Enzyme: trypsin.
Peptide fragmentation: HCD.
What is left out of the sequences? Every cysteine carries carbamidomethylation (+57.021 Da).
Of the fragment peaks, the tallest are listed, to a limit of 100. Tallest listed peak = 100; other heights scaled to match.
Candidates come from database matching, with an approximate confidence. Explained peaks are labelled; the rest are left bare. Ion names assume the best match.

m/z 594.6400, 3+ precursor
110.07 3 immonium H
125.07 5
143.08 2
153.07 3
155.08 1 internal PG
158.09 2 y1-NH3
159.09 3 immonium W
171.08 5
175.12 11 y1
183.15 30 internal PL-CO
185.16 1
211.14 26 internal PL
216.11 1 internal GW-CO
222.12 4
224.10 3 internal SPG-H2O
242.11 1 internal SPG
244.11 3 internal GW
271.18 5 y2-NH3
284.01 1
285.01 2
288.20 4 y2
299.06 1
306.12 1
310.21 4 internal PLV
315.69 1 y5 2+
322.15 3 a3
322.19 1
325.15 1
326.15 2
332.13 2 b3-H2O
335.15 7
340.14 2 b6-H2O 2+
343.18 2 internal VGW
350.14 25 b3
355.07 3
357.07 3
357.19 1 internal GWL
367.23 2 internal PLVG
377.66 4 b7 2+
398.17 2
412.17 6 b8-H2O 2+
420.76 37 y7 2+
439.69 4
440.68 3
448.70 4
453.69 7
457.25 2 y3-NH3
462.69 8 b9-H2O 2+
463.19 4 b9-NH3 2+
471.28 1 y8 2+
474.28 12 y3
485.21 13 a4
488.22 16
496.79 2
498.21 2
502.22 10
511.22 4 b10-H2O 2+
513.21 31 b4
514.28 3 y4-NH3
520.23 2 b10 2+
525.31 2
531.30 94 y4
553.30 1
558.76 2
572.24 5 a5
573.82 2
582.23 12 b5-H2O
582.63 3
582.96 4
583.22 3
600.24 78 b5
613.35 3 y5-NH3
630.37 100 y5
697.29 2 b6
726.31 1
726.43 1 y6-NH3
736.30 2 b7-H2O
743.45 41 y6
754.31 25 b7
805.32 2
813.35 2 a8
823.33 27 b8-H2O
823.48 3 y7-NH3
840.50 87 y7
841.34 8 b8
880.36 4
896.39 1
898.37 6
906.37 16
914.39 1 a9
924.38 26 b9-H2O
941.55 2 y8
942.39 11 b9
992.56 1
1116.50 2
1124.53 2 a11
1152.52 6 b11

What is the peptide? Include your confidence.
(pyro)-QTHYSPGSTPLVGWLR 0.90

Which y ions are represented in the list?
y1, y2, y3, y4, y5, y6, y7 and y8.

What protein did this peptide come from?
Snurportin-1 (SNUPN, O95149), residues 263 to 278.